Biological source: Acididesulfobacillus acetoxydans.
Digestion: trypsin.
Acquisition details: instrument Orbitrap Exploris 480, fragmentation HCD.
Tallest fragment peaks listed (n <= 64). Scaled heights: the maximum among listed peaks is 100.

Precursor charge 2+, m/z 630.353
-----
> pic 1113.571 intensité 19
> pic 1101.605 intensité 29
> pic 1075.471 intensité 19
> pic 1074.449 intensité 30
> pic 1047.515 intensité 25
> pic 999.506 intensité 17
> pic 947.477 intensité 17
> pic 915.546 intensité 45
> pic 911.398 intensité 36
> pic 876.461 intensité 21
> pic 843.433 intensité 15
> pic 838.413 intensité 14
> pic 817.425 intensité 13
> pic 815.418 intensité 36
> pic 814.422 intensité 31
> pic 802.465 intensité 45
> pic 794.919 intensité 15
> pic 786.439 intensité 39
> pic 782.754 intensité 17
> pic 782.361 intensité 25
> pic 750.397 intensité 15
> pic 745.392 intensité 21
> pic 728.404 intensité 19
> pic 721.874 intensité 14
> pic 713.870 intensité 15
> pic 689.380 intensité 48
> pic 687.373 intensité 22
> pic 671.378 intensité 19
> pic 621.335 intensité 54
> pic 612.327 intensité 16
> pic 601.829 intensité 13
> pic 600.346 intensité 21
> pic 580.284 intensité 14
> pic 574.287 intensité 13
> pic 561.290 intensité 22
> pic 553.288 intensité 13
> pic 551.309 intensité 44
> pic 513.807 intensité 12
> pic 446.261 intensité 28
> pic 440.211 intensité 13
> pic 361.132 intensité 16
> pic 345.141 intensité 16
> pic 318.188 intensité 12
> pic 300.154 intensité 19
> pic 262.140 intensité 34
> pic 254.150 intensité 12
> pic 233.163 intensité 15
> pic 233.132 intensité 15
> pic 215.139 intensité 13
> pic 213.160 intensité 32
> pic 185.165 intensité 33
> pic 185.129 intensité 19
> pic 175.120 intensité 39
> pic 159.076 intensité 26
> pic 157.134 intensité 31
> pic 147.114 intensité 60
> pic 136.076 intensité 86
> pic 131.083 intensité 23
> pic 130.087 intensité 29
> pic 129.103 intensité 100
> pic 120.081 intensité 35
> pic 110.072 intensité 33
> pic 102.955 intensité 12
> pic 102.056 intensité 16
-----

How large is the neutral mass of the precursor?
1258.691 Da, which is the difference m/z − 1.00728 multiplied by 2.

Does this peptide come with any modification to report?
None.

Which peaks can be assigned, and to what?
147.114 -> y1 +K | 262.140 -> y2 +D | 446.261 -> y4 +AL | 561.290 -> y5 +D | 689.380 -> y6 +K | 802.465 -> y7 +I | 915.546 -> y8 +L | 1101.605 -> y10 +GE | 551.309 -> y10++ | 601.829 -> y11++ +T | 159.076 -> b2 +GT | 345.141 -> b4 +GE | 814.422 -> b8 | 1113.571 -> b11 +ALD | 129.103 -> y1-H2O | 130.087 -> y1-NH3 | 671.378 -> y6-H2O | 440.211 -> b5-H2O | 553.288 -> b6-H2O | 131.083 -> a2 | 621.335 -> p-H2O++ | 300.154 -> int GEL | 102.056 -> Imm-E

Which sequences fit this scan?
GTGELIKDALDK (0.99)
Likely also present: LTGFDGAPLTNR [z=2] - 175.120 -> y1 | 215.139 -> b2 | 600.346 -> y5 | 728.404 -> y7 | 843.433 -> y8 | 1047.515 -> y10